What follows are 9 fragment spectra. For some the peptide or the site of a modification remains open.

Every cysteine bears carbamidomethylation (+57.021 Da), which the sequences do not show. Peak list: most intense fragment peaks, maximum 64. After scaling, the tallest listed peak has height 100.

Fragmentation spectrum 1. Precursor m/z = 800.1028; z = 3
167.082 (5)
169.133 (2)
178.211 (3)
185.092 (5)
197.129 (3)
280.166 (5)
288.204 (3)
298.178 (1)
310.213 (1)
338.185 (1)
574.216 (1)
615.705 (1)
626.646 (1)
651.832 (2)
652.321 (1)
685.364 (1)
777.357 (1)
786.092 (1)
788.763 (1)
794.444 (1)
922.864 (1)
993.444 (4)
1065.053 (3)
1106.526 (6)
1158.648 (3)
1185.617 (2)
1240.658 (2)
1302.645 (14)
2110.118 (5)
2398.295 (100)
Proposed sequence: LRGVSPSVLSEDTELLREELR
Assignment confidence: possible, 60%
Other contenders: something else (possible, 40%)
What each peak is:
288.20  y2
685.36  y5-NH3
1065.05  y19++
1158.65  y9
1240.66  b12
2398.30  prec

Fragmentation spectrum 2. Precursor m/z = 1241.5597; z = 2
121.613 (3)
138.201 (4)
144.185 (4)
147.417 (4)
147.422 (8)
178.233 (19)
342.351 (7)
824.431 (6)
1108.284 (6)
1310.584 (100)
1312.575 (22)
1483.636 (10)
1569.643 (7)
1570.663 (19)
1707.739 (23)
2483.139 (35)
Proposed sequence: FVDGLMIHSGDPCNDYVNTATR
Assignment confidence: possible, 60%
Other contenders: something else (possible, 40%)
What each peak is:
824.43  y7
1310.58  y11
1569.64  y14

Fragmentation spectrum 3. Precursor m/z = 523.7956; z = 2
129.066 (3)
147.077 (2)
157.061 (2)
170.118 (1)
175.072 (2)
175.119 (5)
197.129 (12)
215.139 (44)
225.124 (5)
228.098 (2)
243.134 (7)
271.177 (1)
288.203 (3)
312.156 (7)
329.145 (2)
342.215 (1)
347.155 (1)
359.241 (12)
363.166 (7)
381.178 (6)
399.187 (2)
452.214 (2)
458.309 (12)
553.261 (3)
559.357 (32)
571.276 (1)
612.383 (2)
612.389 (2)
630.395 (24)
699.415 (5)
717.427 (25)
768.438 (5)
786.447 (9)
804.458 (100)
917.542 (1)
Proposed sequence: EISSATVALR
Assignment confidence: confident, 99%
What each peak is:
147.08  int. SS-CO
157.06  int. SS-H2O
175.07  int. SS
175.12  y1
215.14  a2
225.12  b2-H2O
243.13  b2
271.18  y2-NH3
288.20  y2
312.16  b3-H2O
342.22  y3-NH3
347.16  int. SSAT
359.24  y3
399.19  b4-H2O
458.31  y4
559.36  y5
571.28  b6-H2O
612.38  y6-H2O
630.40  y6
699.42  y7-H2O
717.43  y7
786.45  y8-H2O
804.46  y8
917.54  y9

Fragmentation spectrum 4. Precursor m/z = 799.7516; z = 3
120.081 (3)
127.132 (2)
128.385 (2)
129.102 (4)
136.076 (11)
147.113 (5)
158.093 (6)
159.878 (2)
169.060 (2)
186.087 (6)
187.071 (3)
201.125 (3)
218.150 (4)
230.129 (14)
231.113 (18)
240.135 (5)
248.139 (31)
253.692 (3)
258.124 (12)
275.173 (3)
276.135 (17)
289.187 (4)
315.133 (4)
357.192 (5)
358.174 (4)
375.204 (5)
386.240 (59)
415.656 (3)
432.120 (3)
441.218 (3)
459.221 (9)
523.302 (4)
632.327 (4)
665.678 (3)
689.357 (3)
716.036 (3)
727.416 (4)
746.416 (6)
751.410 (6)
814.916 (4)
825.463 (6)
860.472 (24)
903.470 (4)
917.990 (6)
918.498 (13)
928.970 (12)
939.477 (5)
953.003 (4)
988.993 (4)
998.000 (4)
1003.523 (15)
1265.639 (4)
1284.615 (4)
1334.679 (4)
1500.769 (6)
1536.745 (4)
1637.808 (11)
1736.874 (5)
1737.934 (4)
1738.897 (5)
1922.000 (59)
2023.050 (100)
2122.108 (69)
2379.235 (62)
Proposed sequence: QFVTSDAGTIIRELDVEHPAAK
Assignment confidence: confident, 99%
What each peak is:
120.08  imm F
129.10  y1-H2O
147.11  y1
187.07  int. DA
201.13  y2-NH3
218.15  y2
240.14  int. PAA
248.14  a2
258.12  b2-H2O
276.14  b2
289.19  y3
357.19  b3-H2O
358.17  b3-NH3
375.20  b3
386.24  y4
459.22  b4-NH3
523.30  y5
751.41  y7
814.92  b15-H2O++
860.47  y16++
917.99  y17++
928.97  b17-H2O++
998.00  b18-NH3++
1003.52  y19-NH3++
1922.00  y18
2023.05  y19
2122.11  y20

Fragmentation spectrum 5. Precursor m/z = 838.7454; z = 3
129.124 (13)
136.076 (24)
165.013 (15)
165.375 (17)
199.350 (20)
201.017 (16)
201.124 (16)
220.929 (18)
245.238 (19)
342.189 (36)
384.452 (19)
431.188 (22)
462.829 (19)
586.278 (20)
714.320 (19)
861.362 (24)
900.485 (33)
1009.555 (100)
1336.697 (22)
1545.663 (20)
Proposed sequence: RGQPM[Oxidation]QM[Oxidation]LDSDTISSYVAIIEK
Assignment confidence: possible, 60%
Other contenders: something else (possible, 40%)
What each peak is:
136.08  imm Y
201.12  int. IS
342.19  b3
431.19  b7++
586.28  b5
861.36  b7
1009.56  y9

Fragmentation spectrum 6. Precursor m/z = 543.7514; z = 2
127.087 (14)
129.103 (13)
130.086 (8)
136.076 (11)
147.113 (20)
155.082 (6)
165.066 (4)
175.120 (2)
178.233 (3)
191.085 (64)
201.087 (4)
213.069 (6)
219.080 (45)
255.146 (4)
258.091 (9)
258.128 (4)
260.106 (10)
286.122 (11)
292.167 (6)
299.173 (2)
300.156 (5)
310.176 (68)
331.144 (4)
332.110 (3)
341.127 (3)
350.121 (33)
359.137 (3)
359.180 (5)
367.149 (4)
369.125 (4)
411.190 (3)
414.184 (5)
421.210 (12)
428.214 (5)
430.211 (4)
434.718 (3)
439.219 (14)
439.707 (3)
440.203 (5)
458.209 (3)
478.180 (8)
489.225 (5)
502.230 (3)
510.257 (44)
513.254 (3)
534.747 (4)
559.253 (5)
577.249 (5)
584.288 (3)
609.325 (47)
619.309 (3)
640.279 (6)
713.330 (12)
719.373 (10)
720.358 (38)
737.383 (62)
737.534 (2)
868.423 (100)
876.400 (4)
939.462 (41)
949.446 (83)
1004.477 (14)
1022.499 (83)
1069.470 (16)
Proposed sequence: M[Oxidation]AMQVAEYK
Assignment confidence: confident, 99%
What each peak is:
129.10  y1-H2O
130.09  y1-NH3
136.08  imm Y
147.11  y1
155.08  b2-CH4SO
191.09  a2
201.09  int. AE
219.08  b2
260.11  int. MQ
286.12  b3-CH4SO
292.17  y2-H2O
299.17  int. QVA
300.16  int. VAE
310.18  y2
331.14  int. AMQ
332.11  b3-H2O
350.12  b3
414.18  b4-CH4SO
421.21  y3-H2O
428.21  int. QVAE
430.21  int. AMQV
434.72  y7++
439.22  y3
478.18  b4
510.26  y4
534.75  prec-H2O++
577.25  b5
584.29  b6-CH4SO
609.33  y5
713.33  b7-CH4SO
719.37  y6-H2O
720.36  y6-NH3
737.38  y6
868.42  y7
939.46  y8

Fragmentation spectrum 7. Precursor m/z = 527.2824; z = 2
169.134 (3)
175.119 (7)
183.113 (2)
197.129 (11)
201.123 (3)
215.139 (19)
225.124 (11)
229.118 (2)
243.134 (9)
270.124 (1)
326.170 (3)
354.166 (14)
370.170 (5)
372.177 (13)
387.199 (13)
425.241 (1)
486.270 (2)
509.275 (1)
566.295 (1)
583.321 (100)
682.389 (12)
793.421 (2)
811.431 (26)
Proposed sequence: EIEVPVPDR
Assignment confidence: confident, 99%
What each peak is:
169.13  int. VP-CO
175.12  y1
197.13  int. VP
201.12  int. EV-CO
215.14  a2
225.12  b2-H2O
229.12  int. EV
243.13  b2
326.17  int. EVP
354.17  b3-H2O
370.17  y3-NH3
372.18  b3
387.20  y3
425.24  int. EVPV
486.27  y4
566.30  y5-NH3
583.32  y5
682.39  y6
793.42  y7-H2O
811.43  y7

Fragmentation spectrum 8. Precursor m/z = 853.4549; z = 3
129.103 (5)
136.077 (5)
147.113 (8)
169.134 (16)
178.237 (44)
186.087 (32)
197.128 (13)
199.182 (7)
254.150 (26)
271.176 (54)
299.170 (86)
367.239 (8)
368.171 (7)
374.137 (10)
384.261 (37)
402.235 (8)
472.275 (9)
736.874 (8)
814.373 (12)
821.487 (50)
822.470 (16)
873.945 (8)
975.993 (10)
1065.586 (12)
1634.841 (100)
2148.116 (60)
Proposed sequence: GGALLPVTSQPGFHMMIPLLTSYK
Assignment confidence: probable, 90%
What each peak is:
129.10  y1-H2O
136.08  imm Y
147.11  y1
169.13  int. PV-CO
186.09  b3
197.13  int. PV
271.18  a4
299.17  b4
402.24  y7-H2O++
975.99  y17++
1634.84  y14

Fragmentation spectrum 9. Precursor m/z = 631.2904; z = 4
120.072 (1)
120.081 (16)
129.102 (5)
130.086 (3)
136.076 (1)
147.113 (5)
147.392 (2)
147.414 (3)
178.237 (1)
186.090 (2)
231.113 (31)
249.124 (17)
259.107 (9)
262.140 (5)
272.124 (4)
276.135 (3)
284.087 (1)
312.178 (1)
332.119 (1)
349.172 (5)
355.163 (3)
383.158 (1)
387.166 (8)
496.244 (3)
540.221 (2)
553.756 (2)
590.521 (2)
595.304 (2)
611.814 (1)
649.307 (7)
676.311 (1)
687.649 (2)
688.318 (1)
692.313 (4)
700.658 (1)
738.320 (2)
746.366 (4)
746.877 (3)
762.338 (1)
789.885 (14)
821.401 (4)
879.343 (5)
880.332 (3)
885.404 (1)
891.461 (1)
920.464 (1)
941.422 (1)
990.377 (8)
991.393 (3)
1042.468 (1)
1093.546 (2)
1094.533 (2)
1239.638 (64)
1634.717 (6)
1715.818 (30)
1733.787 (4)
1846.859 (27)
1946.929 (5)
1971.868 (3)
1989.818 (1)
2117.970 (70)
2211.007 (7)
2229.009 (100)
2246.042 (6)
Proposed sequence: EFQGDVMHSHDYRVPEVFSDK
Assignment confidence: confident, 99%
What each peak is:
120.08  imm F
129.10  y1-H2O
130.09  y1-NH3
136.08  imm Y
147.11  y1
249.12  a2
259.11  b2-H2O
262.14  y2
272.12  int. GDV
276.14  int. FQ
349.17  y3
387.17  b3-H2O
496.24  y4
595.30  y5
611.81  y10-NH3++
649.31  y16+++
676.31  b17+++
687.65  y17+++
746.37  y12++
789.89  y13++
821.40  y7
920.46  y8
1239.64  y10
1715.82  y14
1846.86  y15
2117.97  y18
2229.01  y19-NH3
2246.04  y19

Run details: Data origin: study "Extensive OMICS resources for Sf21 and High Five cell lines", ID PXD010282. Organisms in this study: Spodoptera frugiperda and Trichoplusia ni. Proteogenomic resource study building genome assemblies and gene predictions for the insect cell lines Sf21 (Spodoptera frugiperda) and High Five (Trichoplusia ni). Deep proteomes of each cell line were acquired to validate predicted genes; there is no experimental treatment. The proteins were cleaved with trypsin. These are deconvoluted peaks, so an ion of higher charge, the precursor included, can appear at its 1+ m/z.